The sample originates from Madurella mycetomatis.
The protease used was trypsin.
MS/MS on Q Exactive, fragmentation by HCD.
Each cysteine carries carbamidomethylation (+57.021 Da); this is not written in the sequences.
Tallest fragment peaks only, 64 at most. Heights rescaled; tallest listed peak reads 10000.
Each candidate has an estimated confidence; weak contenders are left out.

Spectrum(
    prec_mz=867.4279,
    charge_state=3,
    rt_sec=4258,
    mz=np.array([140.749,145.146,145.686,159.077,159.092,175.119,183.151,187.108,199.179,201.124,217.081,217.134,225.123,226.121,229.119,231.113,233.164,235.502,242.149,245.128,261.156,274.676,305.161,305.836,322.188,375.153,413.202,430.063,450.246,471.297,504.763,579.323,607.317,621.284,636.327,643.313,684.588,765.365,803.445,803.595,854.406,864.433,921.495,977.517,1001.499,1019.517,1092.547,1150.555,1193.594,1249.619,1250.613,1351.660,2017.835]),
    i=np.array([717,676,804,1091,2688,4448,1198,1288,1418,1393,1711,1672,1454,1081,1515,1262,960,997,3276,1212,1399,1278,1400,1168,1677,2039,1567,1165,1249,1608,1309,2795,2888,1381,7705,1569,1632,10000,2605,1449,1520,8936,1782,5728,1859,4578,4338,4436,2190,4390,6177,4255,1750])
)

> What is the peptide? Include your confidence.
LQVEHPVSEMVTGTDLVEWQFR - 99%

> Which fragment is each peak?
765.37 is y5 | 864.43 is y6 | 636.33 is y4 | 1250.61 is y10 | 977.52 is y7 | 1019.52 is b9 | 175.12 is y1 | 1150.56 is b10 | 1249.62 is b11 | 1092.55 is y8 | 1351.66 is y11 | 242.15 is b2 | 607.32 is b5 | 579.32 is a5 | 159.09 is imm W | 803.45 is b7 | 1193.59 is y9 | 375.15 is int TGTD | 1001.50 is b9-18 | 217.08 is int SE | 322.19 is y2 | 643.31 is int PVSEMV | 413.20 is int PVSE | 229.12 is int VE | 225.12 is b2-17 | 305.16 is y2-17 | 201.12 is int VT | 187.11 is int VS | 450.25 is y3 | 159.08 is int TG

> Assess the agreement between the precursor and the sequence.
Expected m/z 867.4320; deviation -4.7 ppm.

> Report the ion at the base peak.
You are looking at y5 at m/z 765.365, which corresponds to the last 5 residues (EWQFR), charge 1+.